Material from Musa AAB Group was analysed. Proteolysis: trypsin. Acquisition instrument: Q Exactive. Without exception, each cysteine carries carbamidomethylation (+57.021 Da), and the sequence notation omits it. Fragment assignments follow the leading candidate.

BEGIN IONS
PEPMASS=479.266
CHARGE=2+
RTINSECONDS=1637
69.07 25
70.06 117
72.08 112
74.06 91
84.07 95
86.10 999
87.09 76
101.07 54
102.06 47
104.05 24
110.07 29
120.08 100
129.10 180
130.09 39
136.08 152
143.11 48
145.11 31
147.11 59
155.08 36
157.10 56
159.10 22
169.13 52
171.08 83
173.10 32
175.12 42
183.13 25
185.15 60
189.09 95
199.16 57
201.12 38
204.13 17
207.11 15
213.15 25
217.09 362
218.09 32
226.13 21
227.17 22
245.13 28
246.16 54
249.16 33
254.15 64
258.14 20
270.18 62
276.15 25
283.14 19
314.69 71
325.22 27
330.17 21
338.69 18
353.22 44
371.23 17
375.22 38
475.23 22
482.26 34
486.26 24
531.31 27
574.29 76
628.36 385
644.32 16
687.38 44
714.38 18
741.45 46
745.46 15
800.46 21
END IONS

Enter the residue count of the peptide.
9 residues.

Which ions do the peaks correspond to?
- imm(P), 70.06
- imm(V), 72.08
- a1, 74.06
- imm(L/I), 86.10
- imm(E), 102.06
- y1-NH3, 130.09
- y1, 147.11
- a2, 189.09
- int. PGV, 254.15
- y2-H2O, 258.14
- y2, 276.15
- y6^2, 314.69
- b3, 330.17
- int. PGVV, 353.22
- y7^2, 371.23
- y3, 375.22
- int. PGVVE, 482.26
- y5, 531.31
- y6, 628.36
- y7, 741.45

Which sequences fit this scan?
TDIPGVVEK
Estimated probability: 99%

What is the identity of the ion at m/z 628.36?
At m/z 628.36: y6, corresponding to the last 6 residues (PGVVEK), charge 1+.

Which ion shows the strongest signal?
The m/z 86.10 peak is imm(L/I), meaning the immonium ion of leucine or isoleucine.